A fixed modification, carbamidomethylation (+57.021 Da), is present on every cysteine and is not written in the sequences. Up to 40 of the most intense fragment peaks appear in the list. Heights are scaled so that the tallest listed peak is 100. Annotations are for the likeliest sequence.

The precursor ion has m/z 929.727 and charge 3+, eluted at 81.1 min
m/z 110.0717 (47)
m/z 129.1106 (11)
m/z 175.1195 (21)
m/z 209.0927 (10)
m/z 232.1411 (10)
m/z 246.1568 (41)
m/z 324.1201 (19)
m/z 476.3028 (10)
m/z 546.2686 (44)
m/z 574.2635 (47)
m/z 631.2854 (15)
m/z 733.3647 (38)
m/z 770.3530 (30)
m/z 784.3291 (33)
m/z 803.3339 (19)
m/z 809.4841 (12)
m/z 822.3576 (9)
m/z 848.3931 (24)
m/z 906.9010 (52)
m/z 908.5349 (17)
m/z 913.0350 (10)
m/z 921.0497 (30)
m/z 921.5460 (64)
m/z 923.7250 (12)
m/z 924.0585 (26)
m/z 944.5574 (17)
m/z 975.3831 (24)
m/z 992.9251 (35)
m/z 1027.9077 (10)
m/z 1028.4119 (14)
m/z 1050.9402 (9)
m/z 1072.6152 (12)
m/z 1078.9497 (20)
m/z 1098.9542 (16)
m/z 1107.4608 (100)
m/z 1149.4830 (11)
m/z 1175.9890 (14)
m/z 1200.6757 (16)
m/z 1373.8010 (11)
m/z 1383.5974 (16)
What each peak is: 175.1195 = y1 | 246.1568 = y2 | 733.3647 = y6 | 848.3931 = y7 | 1149.4830 = y10 | 1383.5974 = y12 | 770.3530 = y13++ | 906.9010 = y16++ | 992.9251 = y18++ | 1078.9497 = y20++ | 1107.4608 = y21++ | 1175.9890 = y22++ | 209.0927 = b2 | 324.1201 = b3 | 574.2635 = b5 | 631.2854 = b6 | 803.3339 = b8 | 975.3831 = b10 | 1027.9077 = b20++ | 1098.9542 = y21-NH3++ | 546.2686 = a5 | 923.7250 = precursor-H2O+++ | 924.0585 = precursor-NH3+++ | 110.0717 = imm(H) | 1028.4119 = b20++ M+1
Candidate sequences:
- [-17.0265]-QPDLHGGDGDTGDRPHGEDDAWTEAR (secure)
Mods: cyclisation to pyroglutamate on the N-terminus
Chemical formula: C114H163N37O46
Share of listed intensity explained: 72%
Bonds covered: 14 of 25
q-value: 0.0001
Residues whose order the peaks leave open: Q1-P2, G7-D8, G9-D10, T11-D13, P15-H16, G17-D19, A21-E24

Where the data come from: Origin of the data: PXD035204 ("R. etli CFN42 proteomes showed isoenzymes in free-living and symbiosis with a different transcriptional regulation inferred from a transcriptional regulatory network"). Origin (species): Rhizobium etli CFN 42. Sample details: strain: CFN42; material: free-living cells; setting: free-living culture; time: 6 h growth; medium: minimal medium with ammonium chloride and succinate. Digestion: trypsin. The mass spectrometer used was LTQ, with HCD as the fragmentation method.